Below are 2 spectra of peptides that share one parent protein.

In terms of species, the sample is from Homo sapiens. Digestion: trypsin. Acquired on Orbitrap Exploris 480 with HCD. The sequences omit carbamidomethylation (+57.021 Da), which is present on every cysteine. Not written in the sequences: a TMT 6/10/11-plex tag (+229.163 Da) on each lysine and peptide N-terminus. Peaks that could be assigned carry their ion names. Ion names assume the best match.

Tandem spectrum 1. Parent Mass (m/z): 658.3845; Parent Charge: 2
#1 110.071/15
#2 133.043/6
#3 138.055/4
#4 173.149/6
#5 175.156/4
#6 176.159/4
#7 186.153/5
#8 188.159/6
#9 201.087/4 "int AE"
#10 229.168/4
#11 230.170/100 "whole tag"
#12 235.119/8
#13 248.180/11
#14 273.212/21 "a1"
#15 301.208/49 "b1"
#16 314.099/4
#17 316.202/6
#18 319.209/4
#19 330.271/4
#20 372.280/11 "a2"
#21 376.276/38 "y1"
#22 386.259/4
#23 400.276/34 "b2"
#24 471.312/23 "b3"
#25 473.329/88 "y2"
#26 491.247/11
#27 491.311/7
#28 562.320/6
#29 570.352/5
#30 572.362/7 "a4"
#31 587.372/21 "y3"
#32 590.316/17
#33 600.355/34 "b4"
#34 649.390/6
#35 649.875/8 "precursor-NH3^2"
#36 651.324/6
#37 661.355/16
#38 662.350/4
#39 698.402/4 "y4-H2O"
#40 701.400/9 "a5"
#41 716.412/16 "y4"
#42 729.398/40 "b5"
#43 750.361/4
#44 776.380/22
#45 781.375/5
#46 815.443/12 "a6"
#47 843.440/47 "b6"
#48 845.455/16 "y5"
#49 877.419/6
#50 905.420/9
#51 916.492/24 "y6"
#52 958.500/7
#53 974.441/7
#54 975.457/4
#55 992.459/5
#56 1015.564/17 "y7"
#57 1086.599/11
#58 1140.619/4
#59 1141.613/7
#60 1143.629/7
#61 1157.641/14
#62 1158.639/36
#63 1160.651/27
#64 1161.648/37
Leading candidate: AVAEENPK 99%

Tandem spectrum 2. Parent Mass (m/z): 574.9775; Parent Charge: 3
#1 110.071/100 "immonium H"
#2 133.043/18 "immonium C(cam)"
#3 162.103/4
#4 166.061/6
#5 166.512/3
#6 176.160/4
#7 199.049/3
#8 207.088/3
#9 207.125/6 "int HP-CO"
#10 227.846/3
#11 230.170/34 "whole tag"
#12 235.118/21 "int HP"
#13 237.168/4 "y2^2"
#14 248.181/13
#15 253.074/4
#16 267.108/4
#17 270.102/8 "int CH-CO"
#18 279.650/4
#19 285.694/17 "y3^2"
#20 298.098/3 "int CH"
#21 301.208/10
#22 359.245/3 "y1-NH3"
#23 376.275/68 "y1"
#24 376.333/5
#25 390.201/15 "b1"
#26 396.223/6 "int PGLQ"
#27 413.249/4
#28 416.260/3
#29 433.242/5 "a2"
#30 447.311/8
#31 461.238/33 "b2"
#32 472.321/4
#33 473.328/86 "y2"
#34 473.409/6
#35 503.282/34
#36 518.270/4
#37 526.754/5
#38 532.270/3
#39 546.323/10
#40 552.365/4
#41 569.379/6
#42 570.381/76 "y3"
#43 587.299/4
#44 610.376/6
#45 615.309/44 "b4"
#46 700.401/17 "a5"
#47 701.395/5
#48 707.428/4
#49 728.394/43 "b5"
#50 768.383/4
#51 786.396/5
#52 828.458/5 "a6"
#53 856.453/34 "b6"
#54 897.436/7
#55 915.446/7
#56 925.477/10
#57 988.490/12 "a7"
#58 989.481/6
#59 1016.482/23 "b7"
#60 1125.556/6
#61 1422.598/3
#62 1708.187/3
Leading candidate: CAPGLQCHPPK 99%

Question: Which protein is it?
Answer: Insulin-like growth factor-binding protein 6 (IGFBP6, P24592).

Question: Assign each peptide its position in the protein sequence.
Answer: CAPGLQCHPPK (78-88), AVAEENPK (111-118).

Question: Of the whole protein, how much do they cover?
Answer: 8% coverage, from 19 of 240 residues.